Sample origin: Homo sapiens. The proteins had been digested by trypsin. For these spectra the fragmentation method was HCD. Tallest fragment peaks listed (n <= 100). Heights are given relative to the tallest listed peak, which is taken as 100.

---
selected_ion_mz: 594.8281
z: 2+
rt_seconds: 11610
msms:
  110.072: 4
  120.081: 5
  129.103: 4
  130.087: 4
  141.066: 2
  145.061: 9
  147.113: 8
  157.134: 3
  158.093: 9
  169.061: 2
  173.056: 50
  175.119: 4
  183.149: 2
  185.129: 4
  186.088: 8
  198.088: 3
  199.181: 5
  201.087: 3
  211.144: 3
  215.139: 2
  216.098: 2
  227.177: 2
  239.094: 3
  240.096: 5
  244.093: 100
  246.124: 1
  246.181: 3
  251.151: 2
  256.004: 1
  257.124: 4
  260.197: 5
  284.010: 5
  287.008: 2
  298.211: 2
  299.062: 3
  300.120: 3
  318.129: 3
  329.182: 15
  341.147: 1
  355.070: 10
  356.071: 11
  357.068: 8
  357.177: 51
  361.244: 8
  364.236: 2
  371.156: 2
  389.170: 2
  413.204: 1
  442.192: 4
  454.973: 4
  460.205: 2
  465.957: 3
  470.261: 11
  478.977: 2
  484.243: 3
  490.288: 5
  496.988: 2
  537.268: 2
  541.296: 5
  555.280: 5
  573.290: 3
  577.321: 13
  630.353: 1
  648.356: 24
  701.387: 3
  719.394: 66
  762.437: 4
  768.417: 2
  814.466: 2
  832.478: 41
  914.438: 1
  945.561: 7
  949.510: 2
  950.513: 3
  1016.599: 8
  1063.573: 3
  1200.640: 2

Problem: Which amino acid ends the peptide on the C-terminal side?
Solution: K, that is, lysine.

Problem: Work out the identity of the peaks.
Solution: 147.113: y1 +K | 260.197: y2 +L | 361.244: y3 +T | 490.288: y4 +E | 577.321: y5 +S | 648.356: y6 +A | 719.394: y7 +A | 832.478: y8 +I | 945.561: y9 +L | 1016.599: y10 +A | 173.056: b1 +(carb)-E | 244.093: b2 +A | 357.177: b3 +L | 470.261: b4 +I | 541.296: b5 +A | 129.103: y1-18 | 130.087: y1-17 | 630.353: y6-18 | 701.387: y7-18 | 814.466: y8-18 | 145.061: a1 | 216.098: a2 | 329.182: a3 | 157.134: int AL-28 | 185.129: int AL | 199.181: int LI-28 | 215.139: int TL | 227.177: int LI | 298.211: int ALI | 300.120: int SET-18 | 318.129: int SET | 389.170: int ASET

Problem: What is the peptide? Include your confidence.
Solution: (carb)-EALIAASETLK (99%)

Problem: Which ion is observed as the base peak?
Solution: That peak, m/z 244.093, is b2: the first 2 residues (EA), charge 1+.

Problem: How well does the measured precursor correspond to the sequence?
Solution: Using the theoretical m/z of 594.8272, one obtains an error of +1.6 ppm.

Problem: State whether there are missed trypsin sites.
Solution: No missed sites.